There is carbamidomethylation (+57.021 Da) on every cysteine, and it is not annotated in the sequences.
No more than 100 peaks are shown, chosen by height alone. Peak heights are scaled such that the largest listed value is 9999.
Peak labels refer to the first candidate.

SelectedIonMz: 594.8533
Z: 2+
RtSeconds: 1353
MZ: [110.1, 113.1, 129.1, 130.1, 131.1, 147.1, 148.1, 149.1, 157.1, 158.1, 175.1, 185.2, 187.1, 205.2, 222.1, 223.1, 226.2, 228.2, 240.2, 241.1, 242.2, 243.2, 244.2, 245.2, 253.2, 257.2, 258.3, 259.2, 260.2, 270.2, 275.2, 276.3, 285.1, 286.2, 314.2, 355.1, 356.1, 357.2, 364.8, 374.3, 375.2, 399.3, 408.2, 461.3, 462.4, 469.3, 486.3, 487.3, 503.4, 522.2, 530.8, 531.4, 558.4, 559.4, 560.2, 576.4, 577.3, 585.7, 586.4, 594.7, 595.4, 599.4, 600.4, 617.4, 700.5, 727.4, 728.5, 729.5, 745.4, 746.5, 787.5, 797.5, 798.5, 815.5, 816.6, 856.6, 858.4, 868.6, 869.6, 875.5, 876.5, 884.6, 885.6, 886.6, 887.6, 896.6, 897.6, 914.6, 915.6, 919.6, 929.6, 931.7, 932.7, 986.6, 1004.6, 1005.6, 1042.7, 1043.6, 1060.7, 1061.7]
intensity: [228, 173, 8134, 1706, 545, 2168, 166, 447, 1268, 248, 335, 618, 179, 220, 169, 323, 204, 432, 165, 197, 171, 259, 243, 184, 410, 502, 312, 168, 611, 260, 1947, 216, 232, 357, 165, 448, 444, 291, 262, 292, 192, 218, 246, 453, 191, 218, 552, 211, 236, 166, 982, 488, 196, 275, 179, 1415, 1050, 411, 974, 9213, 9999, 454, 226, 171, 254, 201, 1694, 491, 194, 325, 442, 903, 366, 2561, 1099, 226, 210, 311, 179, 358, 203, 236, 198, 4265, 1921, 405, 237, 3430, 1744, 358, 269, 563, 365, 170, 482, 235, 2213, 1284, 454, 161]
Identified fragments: 147.1 y1 +K, 275.2 y2 +K, 374.3 y3 +V, 461.3 y4 +S, 919.6 y8, 270.2 b2 +LR, 486.3 b4 +SE, 599.4 b5 +I, 728.5 b6 +E, 815.5 b7 +S, 914.6 b8 +V, 1042.7 b9 +K, 129.1 y1-H2O, 253.2 b2-NH3, 469.3 b4-NH3, 797.5 b7-H2O, 896.6 b8-H2O, 886.6 a8, 462.4 y4 iso1, 487.3 b4 iso1, 600.4 b5 iso1, 729.5 b6 iso1, 816.6 b7 iso1, 915.6 b8 iso1, 1043.6 b9 iso1
Best match: LRSEIESVKK, firm, 99%
Modified residues: none
Formula: C51H93N15O17
Theoretical neutral mass: 1187.6874 Da
Cleavages seen: 7 of 9
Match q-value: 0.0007

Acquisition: Sample species: Trypanosoma brucei. Biotin labelling (100 µM, 20 min), mitochondrial isolation, streptavidin bead pulldown, SDS-aided on-bead precipitation and trypsin digestion; nano-LC on a 65 cm CSH C18 column, Orbitrap Fusion Lumos, DDA with HCD and ion trap MS2. Sample conditions: strain: procyclic form 29-13; material: mitochondrial extract; extract: streptavidin pulldown of biotinylated proteins; genotype: RESC8-TurboID, RESC14 RNAi. Proteins were digested with trypsin. Acquisition details: instrument Orbitrap Fusion Lumos, fragmentation HCD. Low-resolution MS/MS; allow 0.5 m/z on fragment masses.